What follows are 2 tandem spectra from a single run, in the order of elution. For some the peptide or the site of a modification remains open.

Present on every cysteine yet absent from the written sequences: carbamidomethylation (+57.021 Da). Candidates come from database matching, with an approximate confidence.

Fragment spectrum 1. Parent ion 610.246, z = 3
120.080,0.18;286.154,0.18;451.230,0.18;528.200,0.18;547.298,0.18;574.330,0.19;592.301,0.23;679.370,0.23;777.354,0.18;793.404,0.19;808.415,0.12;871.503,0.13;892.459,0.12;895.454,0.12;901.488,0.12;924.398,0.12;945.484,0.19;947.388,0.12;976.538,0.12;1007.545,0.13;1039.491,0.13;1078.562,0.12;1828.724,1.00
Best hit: unidentified
Neutral mass: 1827.716 Da

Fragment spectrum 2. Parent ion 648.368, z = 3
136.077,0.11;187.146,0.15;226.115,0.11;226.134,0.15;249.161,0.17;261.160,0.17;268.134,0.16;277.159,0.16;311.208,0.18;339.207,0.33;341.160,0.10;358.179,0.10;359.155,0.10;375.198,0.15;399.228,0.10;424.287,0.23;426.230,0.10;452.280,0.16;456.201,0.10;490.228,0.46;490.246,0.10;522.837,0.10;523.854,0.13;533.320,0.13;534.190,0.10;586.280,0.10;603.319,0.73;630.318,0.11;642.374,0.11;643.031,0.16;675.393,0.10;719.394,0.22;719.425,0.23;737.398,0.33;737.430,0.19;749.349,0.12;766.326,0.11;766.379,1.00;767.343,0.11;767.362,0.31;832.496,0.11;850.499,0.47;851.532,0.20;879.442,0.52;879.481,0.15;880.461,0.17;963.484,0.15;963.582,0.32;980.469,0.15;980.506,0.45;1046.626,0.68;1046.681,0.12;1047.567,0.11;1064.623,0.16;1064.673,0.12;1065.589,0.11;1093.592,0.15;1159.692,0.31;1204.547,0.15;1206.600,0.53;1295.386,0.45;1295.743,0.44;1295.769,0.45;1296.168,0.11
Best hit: LPAGLPTSLLTLYLDNNK
Assignment confidence: 99%
Modified residues: none
Calculated mass: 1942.0775 Da
Matched intensity: 53%
Bond coverage: 11 of 17
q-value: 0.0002
Protein: Lumican (Lum, P51885)
Residues: 199-216
Organism: Mus musculus
Neutral mass: 1942.082 Da
Annotated peaks: {"Y immonium": 136.077, "y2": 261.160, "a4": 311.208, "b4": 339.207, "y3-NH3": 358.179, "y3": 375.198, "b5": 452.280, "y4": 490.228, "y5-NH3": 586.280, "y5": 603.319, "p-H2O(3+)": 642.374, "y13-H2O(2+)": 737.398, "b8": 737.430, "y6-NH3": 749.349, "y6": 766.379, "b9-H2O": 832.496, "b9": 850.499, "y7": 879.442, "y8-NH3": 963.484, "b10": 963.582, "y8": 980.506, "b11-H2O": 1046.626, "b11": 1064.623, "y9": 1093.592, "b12-H2O": 1159.692}

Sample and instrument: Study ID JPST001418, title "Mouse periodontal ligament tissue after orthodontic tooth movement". Species: Mus musculus. The study profiles the extracellular matrix proteome of mouse molar periodontal ligament and how it changes under mechanical loading. Orthodontic tooth movement was induced with a coil spring for 14 days, the contralateral molar served as control, and the mesial (compression) and distal (tension) sides of the ligament were laser-microdissected and analysed separately. Sample conditions: strain: C57BL/6J; material: periodontal ligament, distal side (tension); treatment: orthodontic tooth movement (Ni-Ti coil spring, 25 gf); time: 14 days. Proteolysis: trypsin. Spectra from TripleTOF 5600.